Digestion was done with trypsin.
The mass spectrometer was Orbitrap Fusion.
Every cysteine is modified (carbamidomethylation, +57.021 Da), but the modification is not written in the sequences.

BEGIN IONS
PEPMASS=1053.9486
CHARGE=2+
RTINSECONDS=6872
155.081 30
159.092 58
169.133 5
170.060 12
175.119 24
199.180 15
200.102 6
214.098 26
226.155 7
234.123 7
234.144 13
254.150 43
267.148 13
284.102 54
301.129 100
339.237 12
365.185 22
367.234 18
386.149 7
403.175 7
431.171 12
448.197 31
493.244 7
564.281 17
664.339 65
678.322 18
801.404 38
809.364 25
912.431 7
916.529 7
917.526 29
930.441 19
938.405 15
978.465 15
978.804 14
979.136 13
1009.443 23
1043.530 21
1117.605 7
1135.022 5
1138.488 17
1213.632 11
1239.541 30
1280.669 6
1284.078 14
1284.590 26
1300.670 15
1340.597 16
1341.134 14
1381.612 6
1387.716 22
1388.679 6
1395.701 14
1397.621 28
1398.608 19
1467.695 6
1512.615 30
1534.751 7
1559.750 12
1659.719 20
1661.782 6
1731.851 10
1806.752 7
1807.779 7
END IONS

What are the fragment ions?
{"y2": 234.144, "y3": 365.185, "y4": 493.244, "y5": 564.281, "y6": 678.322, "y7": 809.364, "y8": 938.405, "y9": 1009.443, "y10": 1138.488, "y11": 1239.541, "y14": 1512.615, "y16": 1806.752, "b2": 301.129, "b3": 448.197, "b2-NH3": 284.102, "b3-NH3": 431.171, "int(AQ)": 200.102, "imm. W": 159.092}

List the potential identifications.
1. WNFFDGTTEAEMNAQMSK, probability 0.99

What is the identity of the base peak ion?
The peak at m/z 301.129 is b2: the first 2 residues (WN), charge 1+.

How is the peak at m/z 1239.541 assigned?
Assignment for m/z 1239.541: y11, i.e. the last 11 residues (TEAEMNAQMSK), charge 1+.

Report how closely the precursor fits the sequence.
The m/z should be 1053.9484 in theory, so the error is +0.2 ppm.

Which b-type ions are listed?
b2 and b3.